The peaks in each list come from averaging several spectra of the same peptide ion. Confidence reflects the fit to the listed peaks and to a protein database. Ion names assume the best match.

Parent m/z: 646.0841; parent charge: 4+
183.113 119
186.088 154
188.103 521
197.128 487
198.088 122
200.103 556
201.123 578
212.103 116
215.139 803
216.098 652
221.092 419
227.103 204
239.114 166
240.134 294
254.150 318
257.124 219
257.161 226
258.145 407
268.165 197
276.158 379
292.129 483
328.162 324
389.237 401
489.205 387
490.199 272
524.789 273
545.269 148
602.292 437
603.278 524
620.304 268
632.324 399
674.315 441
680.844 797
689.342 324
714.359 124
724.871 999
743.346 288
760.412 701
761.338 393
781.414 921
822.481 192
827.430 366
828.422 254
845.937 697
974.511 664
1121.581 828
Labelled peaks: 276.158 = y2 +EK, 389.237 = y3 +L, 632.324 = y5 +NE, 760.412 = y6 +K, 974.511 = y8 +VD, 1121.581 = y9 +F, 689.342 = y11++ +QQ, 724.871 = y12++ +A, 781.414 = y13++ +L, 845.937 = y14++ +E, 216.098 = b2 +NT, 620.304 = b6, 258.145 = y2-H2O, 680.844 = y11-NH3++, 198.088 = b2-H2O, 489.205 = b5-H2O, 490.199 = b5-NH3, 602.292 = b6-H2O, 603.278 = b6-NH3, 674.315 = b7-NH3, 761.338 = b8-NH3, 188.103 = a2, 183.113 = int. SL-H2O, 200.103 = int. AQ, 201.123 = int. SL, 221.092 = int. YG, 257.124 = int. QQ, 292.129 = int. YGA, 328.162 = int. AQQ
Possible peptides: {"NTYGALASLELAQQFVDKNELEK": 0.99}
Modifications: none
Calculated monoisotopic mass: 2580.3071 Da
Bond coverage: 12 of 22
Protein match: Ancillary SecYEG translocon subunit (yfgM, P76576)
Residues: 84-106
Protein's organism: Escherichia coli

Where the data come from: This sample is of Escherichia coli origin. MS2 fragmentation method: HCD.